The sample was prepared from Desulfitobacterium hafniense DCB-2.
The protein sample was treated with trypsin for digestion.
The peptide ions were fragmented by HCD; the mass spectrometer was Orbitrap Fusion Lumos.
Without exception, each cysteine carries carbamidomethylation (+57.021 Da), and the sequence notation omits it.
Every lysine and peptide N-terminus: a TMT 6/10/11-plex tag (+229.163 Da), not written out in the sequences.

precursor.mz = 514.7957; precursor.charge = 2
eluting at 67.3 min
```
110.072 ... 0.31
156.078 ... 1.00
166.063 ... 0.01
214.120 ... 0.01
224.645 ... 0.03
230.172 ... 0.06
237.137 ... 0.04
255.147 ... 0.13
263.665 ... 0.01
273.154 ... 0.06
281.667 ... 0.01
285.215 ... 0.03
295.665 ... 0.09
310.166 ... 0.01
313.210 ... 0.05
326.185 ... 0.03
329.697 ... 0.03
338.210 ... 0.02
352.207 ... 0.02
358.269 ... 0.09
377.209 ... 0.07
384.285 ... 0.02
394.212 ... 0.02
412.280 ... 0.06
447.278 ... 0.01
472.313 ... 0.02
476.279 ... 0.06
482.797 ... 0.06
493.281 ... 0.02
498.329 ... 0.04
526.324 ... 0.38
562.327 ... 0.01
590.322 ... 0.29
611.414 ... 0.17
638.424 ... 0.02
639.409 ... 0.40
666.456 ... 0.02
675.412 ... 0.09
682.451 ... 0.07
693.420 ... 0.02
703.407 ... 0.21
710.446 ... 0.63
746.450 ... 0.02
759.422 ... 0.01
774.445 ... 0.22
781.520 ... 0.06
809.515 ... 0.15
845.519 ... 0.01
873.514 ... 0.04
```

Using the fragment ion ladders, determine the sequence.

The precursor ion at m/z 514.7957 carries charge 2+, so its neutral mass is 1027.577 Da.

Reading the y ions from the C-terminus, with water plus a proton (19.018) as the start:
y1 156.078: +137.060 = H
y2 255.147: +99.069 = V
y3 326.185: +71.038 = A
The last y ion falls 702.40 short of MH+, which corresponds to residues not identified by this step

With a proton (1.007) as the starting point, the b ladder from the N-terminus reads:
b1 377.209: +376.202 = M(+15.99) with the terminal +229.16
b2 476.279: +99.070 = V
b3 590.322: +114.043 = N
b4 703.407: +113.085 = L/I
b5 774.445: +71.038 = A
b6 873.514: +99.069 = V
How far from the last b ion to MH+ minus water? 137.06 = H

Match = M(+15.99)VNIAVH, mass (calc.) = 1027.569 Da. These steps cannot tell L from I.

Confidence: confident
Matched peaks: [(110.072, "Imm-H"), (156.078, "y1"), (214.120, "int VN"), (230.172, "intact tag"), (237.137, "y2-18"), (255.147, "y2"), (326.185, "y3"), (377.209, "b1"), (412.280, "b2-64"), (476.279, "b2"), (482.797, "prec-64(2+)"), (526.324, "b3-64"), (562.327, "a3"), (590.322, "b3"), (639.409, "b4-64"), (675.412, "a4"), (703.407, "b4"), (710.446, "b5-64"), (746.450, "a5"), (774.445, "b5"), (809.515, "b6-64"), (845.519, "a6"), (873.514, "b6")]